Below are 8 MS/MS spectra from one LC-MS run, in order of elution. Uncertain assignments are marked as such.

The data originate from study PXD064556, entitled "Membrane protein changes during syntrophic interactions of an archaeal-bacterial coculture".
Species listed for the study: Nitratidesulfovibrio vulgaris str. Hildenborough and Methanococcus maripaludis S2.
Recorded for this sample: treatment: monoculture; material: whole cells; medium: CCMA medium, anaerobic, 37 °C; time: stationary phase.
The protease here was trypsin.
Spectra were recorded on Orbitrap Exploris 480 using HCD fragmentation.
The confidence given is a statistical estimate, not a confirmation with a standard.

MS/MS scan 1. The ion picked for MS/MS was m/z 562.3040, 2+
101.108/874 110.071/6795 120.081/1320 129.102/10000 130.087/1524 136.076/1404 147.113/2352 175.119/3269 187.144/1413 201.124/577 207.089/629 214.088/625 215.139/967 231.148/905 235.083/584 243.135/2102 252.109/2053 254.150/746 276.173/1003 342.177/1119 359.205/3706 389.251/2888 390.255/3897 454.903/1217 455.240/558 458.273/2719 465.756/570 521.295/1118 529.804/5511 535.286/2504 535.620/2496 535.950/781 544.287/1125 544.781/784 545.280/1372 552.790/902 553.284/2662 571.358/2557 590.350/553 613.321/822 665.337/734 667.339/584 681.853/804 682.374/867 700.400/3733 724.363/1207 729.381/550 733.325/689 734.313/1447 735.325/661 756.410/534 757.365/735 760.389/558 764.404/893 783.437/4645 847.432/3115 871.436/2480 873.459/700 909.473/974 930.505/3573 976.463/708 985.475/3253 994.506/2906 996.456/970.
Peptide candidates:
1. KFM(ox)EIVPSR with an M+1 precursor 99%
Backbone bonds with an ion: 7 of 8
From protein: Small ribosomal subunit protein uS19 (rps19, Q6LX07)
Protein positions: 48-56
Ions assigned: 175.119 -> y_1, 359.205 -> y_3, 458.273 -> y_4, 571.358 -> y_5, 700.400 -> y_6, 847.432 -> y_7, 994.506 -> y_8, 276.173 -> b_2, 665.337 -> b_5, 764.404 -> b_6, 342.177 -> y_3-17, 783.437 -> y_7-64, 930.505 -> y_8-64, 101.108 -> a_1, 529.804 -> precursor-64^2, 553.284 -> precursor-17^2, 120.081 -> imm. F

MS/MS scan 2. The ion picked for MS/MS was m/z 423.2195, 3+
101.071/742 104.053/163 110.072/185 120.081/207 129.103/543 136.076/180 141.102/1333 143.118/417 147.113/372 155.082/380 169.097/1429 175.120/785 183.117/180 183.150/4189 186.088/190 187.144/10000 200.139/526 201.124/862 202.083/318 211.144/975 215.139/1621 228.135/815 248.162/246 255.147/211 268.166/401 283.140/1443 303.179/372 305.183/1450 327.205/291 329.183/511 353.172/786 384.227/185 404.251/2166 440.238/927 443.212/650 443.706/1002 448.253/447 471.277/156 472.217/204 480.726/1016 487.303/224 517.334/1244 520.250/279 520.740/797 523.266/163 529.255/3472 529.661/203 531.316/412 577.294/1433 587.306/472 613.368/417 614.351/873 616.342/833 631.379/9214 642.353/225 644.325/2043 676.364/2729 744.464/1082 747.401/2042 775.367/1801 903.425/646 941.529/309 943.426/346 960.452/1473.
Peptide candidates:
1. PLPGQMGFHQR 99%
Backbone bonds with an ion: 9 of 10
From protein: Large ribosomal subunit protein uL3 (rpl3, Q6LX10)
Protein positions: 247-257
Ions assigned: 175.120 -> y_1, 303.179 -> y_2, 440.238 -> y_3, 587.306 -> y_4, 644.325 -> y_5, 775.367 -> y_6, 903.425 -> y_7, 960.452 -> y_8, 480.726 -> y_8^2, 529.255 -> y_9^2, 353.172 -> y_9^3, 211.144 -> b_2, 443.706 -> y_7-17^2, 943.426 -> y_8-17, 472.217 -> y_8-17^2, 520.740 -> y_9-17^2, 183.150 -> a_2, 268.166 -> internal LPG, 283.140 -> internal PGQ, 101.071 -> imm. Q, 104.053 -> imm. M, 110.072 -> imm. H, 120.081 -> imm. F

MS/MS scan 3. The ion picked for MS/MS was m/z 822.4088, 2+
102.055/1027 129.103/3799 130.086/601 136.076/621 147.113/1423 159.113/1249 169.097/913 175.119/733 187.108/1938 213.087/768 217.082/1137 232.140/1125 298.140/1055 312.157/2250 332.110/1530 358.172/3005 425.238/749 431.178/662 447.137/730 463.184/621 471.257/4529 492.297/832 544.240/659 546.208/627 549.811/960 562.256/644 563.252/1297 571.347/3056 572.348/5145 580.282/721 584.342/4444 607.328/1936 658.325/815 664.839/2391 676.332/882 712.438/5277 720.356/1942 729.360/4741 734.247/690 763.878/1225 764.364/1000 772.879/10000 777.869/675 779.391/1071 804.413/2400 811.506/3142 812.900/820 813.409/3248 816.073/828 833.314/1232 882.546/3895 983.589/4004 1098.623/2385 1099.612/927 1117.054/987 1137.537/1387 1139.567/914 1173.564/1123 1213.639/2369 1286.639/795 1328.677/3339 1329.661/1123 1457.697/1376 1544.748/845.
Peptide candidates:
1. VSEDDDTAVKIIN(-nh3)GGK 35%
2. VSEDDDTAVKLIN(-nh3)GGK 35%
The I/L forms fit the peaks equally well.
Ions assigned (top candidate): 147.113 -> y_1, 358.172 -> y_4, 471.257 -> y_5, 584.342 -> y_6, 712.438 -> y_7, 811.506 -> y_8, 882.546 -> y_9, 983.589 -> y_10, 492.297 -> y_10^2, 1098.623 -> y_11, 549.811 -> y_11^2, 1213.639 -> y_12, 607.328 -> y_12^2, 1328.677 -> y_13, 664.839 -> y_13^2, 1457.697 -> y_14, 729.360 -> y_14^2, 1544.748 -> y_15, 772.879 -> y_15^2, 187.108 -> b_2, 431.178 -> b_4, 546.208 -> b_5, 833.314 -> b_8, 1173.564 -> b_11, 1286.639 -> b_12, 129.103 -> y_1-18, 130.086 -> y_1-17, 720.356 -> y_14-18^2, 763.878 -> y_15-18^2, 764.364 -> y_15-17^2, 169.097 -> b_2-18, 298.140 -> b_3-18, 159.113 -> a_2, 813.409 -> precursor-18^2, 217.082 -> internal SE, 332.110 -> internal SED, 447.137 -> internal SEDD, 102.055 -> imm. E

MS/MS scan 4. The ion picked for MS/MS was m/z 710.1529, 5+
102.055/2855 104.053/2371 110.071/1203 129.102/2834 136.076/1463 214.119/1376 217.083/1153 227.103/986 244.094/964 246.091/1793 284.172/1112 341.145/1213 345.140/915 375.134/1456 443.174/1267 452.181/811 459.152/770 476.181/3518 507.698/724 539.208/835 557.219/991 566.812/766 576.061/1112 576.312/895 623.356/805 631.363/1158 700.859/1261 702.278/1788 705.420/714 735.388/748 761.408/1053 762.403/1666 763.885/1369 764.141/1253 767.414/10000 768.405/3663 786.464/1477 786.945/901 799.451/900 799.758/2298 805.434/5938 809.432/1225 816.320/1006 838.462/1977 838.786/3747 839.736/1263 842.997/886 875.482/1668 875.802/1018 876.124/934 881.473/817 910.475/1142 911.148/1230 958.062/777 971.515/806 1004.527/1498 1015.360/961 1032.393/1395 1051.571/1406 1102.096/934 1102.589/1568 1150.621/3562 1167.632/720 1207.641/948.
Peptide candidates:
1. MNETPENSEVNPTDLEKLEEIKELMYALHK with an M+2 precursor 98%
Backbone bonds with an ion: 18 of 29
From protein: tRNA pseudouridine synthase Pus10 (pus10, Q6M124)
Protein positions: 56-85
Ions assigned: 284.172 -> y_2, 631.363 -> y_5, 762.403 -> y_6, 875.482 -> y_7, 1004.527 -> y_8, 566.812 -> y_9^2, 623.356 -> y_10^2, 1051.571 -> y_17^2, 1102.096 -> y_18^2, 1150.621 -> y_19^2, 767.414 -> y_19^3, 1207.641 -> y_20^2, 805.434 -> y_20^3, 838.462 -> y_21^3, 881.473 -> y_22^3, 910.475 -> y_23^3, 246.091 -> b_2, 375.134 -> b_3, 476.181 -> b_4, 702.278 -> b_6, 816.320 -> b_7, 1032.393 -> b_9, 129.102 -> y_1-18, 459.152 -> b_4-17, 1015.360 -> b_9-17, 214.119 -> internal VN, 217.083 -> internal SE, 227.103 -> internal PE, 244.094 -> internal NE, 341.145 -> internal PEN, 345.140 -> internal NET, 557.219 -> internal PENSE, 102.055 -> imm. E, 104.053 -> imm. M, 110.071 -> imm. H, 136.076 -> imm. Y, 1102.589 -> y_18^2 isotope

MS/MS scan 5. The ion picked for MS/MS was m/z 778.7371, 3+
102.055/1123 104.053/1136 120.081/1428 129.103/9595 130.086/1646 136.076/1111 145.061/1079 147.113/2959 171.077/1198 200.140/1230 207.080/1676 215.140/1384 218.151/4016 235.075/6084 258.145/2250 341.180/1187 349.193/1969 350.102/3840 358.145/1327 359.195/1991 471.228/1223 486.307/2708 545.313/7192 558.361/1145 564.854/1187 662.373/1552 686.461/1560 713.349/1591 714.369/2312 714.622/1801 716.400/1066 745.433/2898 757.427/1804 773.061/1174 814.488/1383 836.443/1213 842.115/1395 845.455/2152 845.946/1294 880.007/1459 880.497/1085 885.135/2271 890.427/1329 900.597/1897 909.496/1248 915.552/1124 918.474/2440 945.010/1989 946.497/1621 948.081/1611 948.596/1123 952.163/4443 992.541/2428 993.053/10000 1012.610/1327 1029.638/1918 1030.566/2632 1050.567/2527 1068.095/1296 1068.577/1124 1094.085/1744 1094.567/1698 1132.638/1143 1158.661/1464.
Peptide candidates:
1. M(ox)SDPEMILEIKDAVSIPVMAK with an M+1 precursor 99%
Backbone bonds with an ion: 10 of 20
From protein: Pyridoxal 5'-phosphate synthase subunit PdxS (pdxS, Q6M115)
Protein positions: 61-81
Ions assigned: 147.113 -> y_1, 218.151 -> y_2, 349.193 -> y_3, 545.313 -> y_5, 745.433 -> y_7, 1030.566 -> y_10, 1158.661 -> y_11, 757.427 -> y_14^2, 992.541 -> y_18^2, 235.075 -> b_2, 350.102 -> b_3, 129.103 -> y_1-18, 130.086 -> y_1-17, 200.140 -> y_2-18, 171.077 -> b_2-64, 207.080 -> a_2, 258.145 -> internal AVS, 358.145 -> internal PEM, 471.228 -> internal PEMI, 102.055 -> imm. E, 104.053 -> imm. M

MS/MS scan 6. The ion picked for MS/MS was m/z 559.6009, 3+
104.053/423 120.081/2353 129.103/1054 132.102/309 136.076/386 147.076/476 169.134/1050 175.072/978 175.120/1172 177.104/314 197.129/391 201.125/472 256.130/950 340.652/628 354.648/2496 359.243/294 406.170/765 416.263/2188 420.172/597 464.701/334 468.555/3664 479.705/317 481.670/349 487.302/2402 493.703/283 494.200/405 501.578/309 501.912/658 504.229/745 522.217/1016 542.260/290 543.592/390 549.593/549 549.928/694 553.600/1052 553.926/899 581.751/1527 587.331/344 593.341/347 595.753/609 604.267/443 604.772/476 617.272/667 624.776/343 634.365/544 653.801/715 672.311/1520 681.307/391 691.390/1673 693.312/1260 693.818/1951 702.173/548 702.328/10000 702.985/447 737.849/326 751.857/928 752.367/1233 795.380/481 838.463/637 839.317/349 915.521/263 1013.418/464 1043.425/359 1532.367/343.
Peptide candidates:
1. SSVPVAEMFGFAGAIR + a calcium ion in place of two protons (+37.947 Da) (site open) 90%
From protein: Elongation factor 2 (fusA, Q6LXI2)
Protein positions: 672-687
Ions assigned: 175.120 -> y_1, 359.243 -> y_3, 416.263 -> y_4, 487.302 -> y_5, 634.365 -> y_6, 691.390 -> y_7, 838.463 -> y_8, 604.267 -> y_11^2, 653.801 -> y_12^2, 702.328 -> y_13^2, 468.555 -> y_13^3, 751.857 -> y_14^2, 501.578 -> y_14^3, 795.380 -> y_15^2, 175.072 -> b_2, 1043.425 -> b_10, 595.753 -> y_11-17^2, 693.818 -> y_13-17^2, 256.130 -> b_3-18, 147.076 -> a_2, 553.600 -> precursor-18^3, 553.926 -> precursor-17^3, 169.134 -> internal VP-28, 197.129 -> internal VP, 104.053 -> imm. M, 120.081 -> imm. F, 604.772 -> y_11^2 isotope

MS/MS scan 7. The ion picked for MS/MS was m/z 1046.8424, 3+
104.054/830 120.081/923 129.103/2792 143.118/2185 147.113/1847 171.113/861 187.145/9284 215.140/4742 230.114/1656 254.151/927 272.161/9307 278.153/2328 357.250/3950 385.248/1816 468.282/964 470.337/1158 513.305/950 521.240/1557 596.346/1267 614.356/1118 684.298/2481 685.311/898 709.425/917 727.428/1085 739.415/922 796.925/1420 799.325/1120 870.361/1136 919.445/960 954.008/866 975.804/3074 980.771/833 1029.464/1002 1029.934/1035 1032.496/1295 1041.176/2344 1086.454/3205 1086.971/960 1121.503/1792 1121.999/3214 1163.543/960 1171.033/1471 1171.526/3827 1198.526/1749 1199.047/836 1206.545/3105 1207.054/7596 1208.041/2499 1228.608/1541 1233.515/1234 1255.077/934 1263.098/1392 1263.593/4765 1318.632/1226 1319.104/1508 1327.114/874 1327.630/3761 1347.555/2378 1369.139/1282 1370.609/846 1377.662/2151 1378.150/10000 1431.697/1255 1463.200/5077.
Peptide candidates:
1. TLGITQLAVAINKMDTVNFSEADYNEMK with a sodium ion in place of a proton (+21.982 Da); the site is not settled 90%
From protein: Elongation factor 1-alpha (tuf, Q6LXI1)
Protein positions: 138-165
Ions assigned: 147.113 -> y_1, 278.153 -> y_2, 521.240 -> y_4, 684.298 -> y_5, 799.325 -> y_6, 870.361 -> y_7, 1086.454 -> y_9, 1233.515 -> y_10, 1347.555 -> y_11, 1121.503 -> y_19^2, 1171.033 -> y_20^2, 1206.545 -> y_21^2, 1263.098 -> y_22^2, 1327.114 -> y_23^2, 1377.662 -> y_24^2, 215.140 -> b_2, 272.161 -> b_3, 385.248 -> b_4, 614.356 -> b_6, 727.428 -> b_7, 129.103 -> y_1-18, 1369.139 -> y_24-17^2, 254.151 -> b_3-18, 468.282 -> b_5-18, 596.346 -> b_6-18, 709.425 -> b_7-18, 187.145 -> a_2, 357.250 -> a_4, 1041.176 -> precursor-17^3, 143.118 -> internal LG-28, 171.113 -> internal LG, 230.114 -> internal TQ, 104.054 -> imm. M, 120.081 -> imm. F, 1121.999 -> y_19^2 isotope, 1171.526 -> y_20^2 isotope, 1207.054 -> y_21^2 isotope

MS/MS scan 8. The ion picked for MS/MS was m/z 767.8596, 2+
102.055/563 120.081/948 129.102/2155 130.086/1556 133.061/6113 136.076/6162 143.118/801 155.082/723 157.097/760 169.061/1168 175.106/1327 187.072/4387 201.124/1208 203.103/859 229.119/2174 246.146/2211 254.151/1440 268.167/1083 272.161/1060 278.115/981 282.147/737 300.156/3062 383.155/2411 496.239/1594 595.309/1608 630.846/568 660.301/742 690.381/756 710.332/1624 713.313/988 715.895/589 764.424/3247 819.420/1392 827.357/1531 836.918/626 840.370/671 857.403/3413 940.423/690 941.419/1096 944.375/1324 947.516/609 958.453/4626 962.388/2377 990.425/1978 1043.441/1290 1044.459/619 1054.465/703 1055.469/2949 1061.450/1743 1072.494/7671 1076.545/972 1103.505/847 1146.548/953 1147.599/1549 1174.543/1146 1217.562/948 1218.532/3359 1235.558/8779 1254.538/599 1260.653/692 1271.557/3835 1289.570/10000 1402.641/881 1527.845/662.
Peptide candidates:
1. EGIYNTFDVLDLN, carrying a sodium ion in place of a proton (+21.982 Da) at an undetermined site 90%
From protein: 4-hydroxy-tetrahydrodipicolinate reductase (dapB, Q6LYR5)
Protein positions: 258-270
Ions assigned: 133.061 -> y_1, 246.146 -> y_2, 383.155 -> y_3, 496.239 -> y_4, 595.309 -> y_5, 710.332 -> y_6, 857.403 -> y_7, 958.453 -> y_8, 1072.494 -> y_9, 1235.558 -> y_10, 187.072 -> b_2, 300.156 -> b_3, 1289.570 -> b_11, 1402.641 -> b_12, 229.119 -> y_2-17, 840.370 -> y_7-17, 941.419 -> y_8-17, 1055.469 -> y_9-17, 1218.532 -> y_10-17, 169.061 -> b_2-18, 282.147 -> b_3-18, 660.301 -> b_6-18, 1271.557 -> b_11-18, 102.055 -> a_1, 272.161 -> a_3, 278.115 -> internal YN, 120.081 -> imm. F, 136.076 -> imm. Y